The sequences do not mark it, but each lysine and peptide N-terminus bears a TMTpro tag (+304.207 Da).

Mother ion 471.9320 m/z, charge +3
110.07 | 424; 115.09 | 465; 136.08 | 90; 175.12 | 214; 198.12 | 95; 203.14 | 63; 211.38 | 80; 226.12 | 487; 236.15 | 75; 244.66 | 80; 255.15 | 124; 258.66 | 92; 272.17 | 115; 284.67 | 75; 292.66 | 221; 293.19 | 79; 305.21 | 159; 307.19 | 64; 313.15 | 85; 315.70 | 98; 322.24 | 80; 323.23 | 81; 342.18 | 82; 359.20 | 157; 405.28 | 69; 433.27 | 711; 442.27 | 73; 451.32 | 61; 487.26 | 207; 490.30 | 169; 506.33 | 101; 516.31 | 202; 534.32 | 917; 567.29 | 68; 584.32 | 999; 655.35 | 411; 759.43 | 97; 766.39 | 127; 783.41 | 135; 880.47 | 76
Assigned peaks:
mz,ion
175.12,y1
198.12,internal PQ-CO
226.12,internal PQ
255.15,y2-NH3
272.17,y2
292.66,y5^2+
305.21,whole tag
313.15,internal PQS
342.18,y3-NH3
359.20,y3
405.28,a1
433.27,b1
487.26,y4
506.33,a2
516.31,b2-H2O
534.32,b2
567.29,y5-NH3
584.32,y5
655.35,y6
759.43,b4
766.39,y7-NH3
783.41,y7
880.47,y8
Best hit: QTPQAPQSPR
Certainty: very strong, 99%
Theoretical neutral mass: 1412.7697 Da; Share of listed intensity explained: 73%; Bonds covered: 9 of 9; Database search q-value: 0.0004; Species: Mus musculus; Observed mass: 1412.774 Da; Residues the ladder does not order: none

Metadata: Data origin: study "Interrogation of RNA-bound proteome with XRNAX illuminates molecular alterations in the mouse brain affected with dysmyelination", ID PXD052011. organism=Mus musculus. The proteins were cleaved with trypsin. Data were collected with HCD fragmentation on Q Exactive HF-X.